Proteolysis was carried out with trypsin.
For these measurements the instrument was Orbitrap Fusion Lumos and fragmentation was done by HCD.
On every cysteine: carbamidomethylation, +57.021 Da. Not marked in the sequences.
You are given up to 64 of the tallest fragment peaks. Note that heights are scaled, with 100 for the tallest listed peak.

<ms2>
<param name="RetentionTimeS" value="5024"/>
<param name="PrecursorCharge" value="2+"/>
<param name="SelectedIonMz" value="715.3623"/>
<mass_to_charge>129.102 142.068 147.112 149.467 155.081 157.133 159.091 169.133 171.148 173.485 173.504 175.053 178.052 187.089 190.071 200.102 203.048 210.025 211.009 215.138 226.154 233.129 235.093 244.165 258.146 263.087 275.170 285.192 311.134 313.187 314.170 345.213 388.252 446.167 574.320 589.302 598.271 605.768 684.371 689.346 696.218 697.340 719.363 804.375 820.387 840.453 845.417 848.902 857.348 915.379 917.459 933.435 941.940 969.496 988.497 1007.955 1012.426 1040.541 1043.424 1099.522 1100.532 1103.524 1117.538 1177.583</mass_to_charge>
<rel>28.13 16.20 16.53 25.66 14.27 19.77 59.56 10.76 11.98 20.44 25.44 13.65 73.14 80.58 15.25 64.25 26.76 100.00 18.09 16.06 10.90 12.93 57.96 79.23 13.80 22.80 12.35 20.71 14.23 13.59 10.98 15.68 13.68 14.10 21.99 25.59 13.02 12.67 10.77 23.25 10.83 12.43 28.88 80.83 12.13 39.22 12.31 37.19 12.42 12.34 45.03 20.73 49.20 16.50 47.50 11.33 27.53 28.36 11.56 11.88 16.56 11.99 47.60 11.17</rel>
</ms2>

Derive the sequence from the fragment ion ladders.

Precursor (2+) at m/z 715.3623: neutral mass 1428.710 Da.

Reading from the C-terminal end, the y series starts at water plus a proton (19.018):
y1 147.112: +128.094 = K
y2 275.170: +128.058 = Q
y3 388.252: +113.082 = L/I
y ion 574.320: +186.068 = possibly W, or A + D, or E + G
y ion 689.346: +115.026 = D
y ion 804.375: +115.029 = possibly D
y ion 917.459: +113.084 = L/I
y ion 988.497: +71.038 = A
y ion 1117.538: +129.041 = E
From the final y ion to the full peptide (MH+): 312.18 = a gap (residues unknown)

b ladder (N-terminus first), start = proton (1.007):
b ion 200.102: +199.095 = possibly A + Q
b ion 313.187: +113.085 = L/I

Reading, N- to C-terminus: (199.095 Da)LEAL(115.029 Da)D(186.068 Da)LQK (unresolved stretches are given as masses). Leu and Ile weigh the same, so both are written L.

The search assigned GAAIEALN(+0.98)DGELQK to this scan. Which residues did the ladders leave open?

199.095: GAA, 199.096 by calculation
115.029: N(+0.98), 115.027 by calculation
186.068: GE, 186.064 by calculation
Peptide mass: 1428.710 Da (calculated).

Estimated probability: 99%
Labelled peaks: y1 (147.112), y2 (275.170), y3 (388.252), y5 (574.320), y6 (689.346), y7 (804.375), y8 (917.459), y9 (988.497), y10 (1117.538), b3 (200.102), b4 (313.187), y1-H2O (129.102), y2-NH3 (258.146), y10-H2O (1099.522), a4 (285.192), int. AIE (314.170)